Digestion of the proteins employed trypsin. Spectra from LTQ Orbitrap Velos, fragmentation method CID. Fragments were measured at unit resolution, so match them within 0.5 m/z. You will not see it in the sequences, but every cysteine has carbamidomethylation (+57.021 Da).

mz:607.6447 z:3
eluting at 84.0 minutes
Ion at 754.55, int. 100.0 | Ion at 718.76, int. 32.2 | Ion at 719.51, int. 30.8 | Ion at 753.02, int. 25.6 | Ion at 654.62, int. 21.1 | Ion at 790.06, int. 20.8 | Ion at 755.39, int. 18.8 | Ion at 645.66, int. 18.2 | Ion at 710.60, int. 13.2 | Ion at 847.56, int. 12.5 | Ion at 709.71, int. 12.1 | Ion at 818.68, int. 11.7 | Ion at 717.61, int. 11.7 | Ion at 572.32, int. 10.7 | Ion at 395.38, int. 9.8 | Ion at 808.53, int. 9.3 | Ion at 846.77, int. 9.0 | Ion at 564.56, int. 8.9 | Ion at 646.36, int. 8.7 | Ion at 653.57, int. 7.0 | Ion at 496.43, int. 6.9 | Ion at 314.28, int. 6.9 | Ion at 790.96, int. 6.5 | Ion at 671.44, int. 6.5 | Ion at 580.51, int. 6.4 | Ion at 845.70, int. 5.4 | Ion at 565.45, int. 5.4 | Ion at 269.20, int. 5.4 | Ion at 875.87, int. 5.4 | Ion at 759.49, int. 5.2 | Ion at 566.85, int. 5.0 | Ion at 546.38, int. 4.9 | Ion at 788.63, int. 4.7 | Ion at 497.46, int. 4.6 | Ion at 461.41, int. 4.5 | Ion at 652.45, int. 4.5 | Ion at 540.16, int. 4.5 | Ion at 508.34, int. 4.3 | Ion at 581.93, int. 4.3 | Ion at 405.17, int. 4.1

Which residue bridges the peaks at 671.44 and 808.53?
A gap of 137.09 fits histidine (H), residue mass 137.06.

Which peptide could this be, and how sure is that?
{"AGGGAAEQEELHYIPIR(+10)": "99%"}

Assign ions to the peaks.
314.28 = b5; 395.38 = y3; 461.41 = y7(2+); 496.43 = b7-H2O; 508.34 = y4; 645.66 = y10-H2O(2+); 653.57 = y5-H2O; 654.62 = y10(2+); 671.44 = y5; 718.76 = y11(2+); 754.55 = y12(2+); 790.06 = y13(2+); 808.53 = y6; 818.68 = y14(2+); 846.77 = y15(2+)

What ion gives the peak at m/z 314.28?
The ion b5 gives the peak at m/z 314.28; it corresponds to the first 5 residues (AGGGA), charge 1+.